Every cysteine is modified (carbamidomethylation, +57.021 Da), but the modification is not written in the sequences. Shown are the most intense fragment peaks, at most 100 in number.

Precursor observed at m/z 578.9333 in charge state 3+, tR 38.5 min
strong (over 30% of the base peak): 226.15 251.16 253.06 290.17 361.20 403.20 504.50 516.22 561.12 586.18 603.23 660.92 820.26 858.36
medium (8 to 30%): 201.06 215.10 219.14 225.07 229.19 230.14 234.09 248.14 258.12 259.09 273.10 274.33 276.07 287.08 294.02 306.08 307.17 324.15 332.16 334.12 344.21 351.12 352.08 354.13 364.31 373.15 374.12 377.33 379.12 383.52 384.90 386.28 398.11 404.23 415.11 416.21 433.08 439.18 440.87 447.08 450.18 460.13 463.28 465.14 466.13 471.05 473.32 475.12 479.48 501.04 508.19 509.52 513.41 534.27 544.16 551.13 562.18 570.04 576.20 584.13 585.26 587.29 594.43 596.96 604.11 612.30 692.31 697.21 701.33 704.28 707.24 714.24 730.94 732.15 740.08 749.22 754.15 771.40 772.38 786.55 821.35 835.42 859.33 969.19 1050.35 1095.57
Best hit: unassigned

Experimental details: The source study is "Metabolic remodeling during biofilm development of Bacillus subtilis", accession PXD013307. Organism of origin: Bacillus subtilis subsp. subtilis NCIB 3610 = ATCC 6051 = DSM 10. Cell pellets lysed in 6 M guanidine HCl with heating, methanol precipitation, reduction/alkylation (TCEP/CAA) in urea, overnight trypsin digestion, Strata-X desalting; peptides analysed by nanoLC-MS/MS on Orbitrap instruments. Sample conditions: strain: NCIB 3610; material: pellicle biofilm cells; time: 32 h. Peptides were generated by digestion with trypsin. Fragmentation technique: HCD. The fragment scans are low resolution (about ±0.5 m/z).